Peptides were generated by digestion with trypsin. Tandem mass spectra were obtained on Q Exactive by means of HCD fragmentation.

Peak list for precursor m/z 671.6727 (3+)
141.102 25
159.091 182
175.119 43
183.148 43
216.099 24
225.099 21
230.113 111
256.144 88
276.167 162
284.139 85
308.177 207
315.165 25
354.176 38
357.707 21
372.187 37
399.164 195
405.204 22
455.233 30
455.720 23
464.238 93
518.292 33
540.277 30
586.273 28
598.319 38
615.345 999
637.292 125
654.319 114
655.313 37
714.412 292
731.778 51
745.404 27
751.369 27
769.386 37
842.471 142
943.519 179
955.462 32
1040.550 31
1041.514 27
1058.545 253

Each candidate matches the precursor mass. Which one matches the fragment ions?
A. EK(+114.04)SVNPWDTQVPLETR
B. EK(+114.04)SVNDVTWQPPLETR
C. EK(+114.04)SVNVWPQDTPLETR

A; EK(+114.04)SVNPWDTQVPLETR.

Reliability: 99%
Fragment annotation: imm W (159.091), y_1 (175.119), b_3 2+ (230.113), internal-PW-CO (256.144), y_2 (276.167), internal-PW (284.139), y_5 2+ (308.177), b_2-H2O (354.176), y_6 2+ (357.707), b_2 (372.187), internal-PWD (399.164), y_3 (405.204), y_4 (518.292), b_4-H2O (540.277), b_9 2+ (586.273), y_5-NH3 (598.319), y_5 (615.345), b_5-H2O (654.319), y_6 (714.412), b_6-H2O (751.369), b_6 (769.386), y_7 (842.471), y_8 (943.519), b_7 (955.462), y_9-NH3 (1041.514), y_9 (1058.545)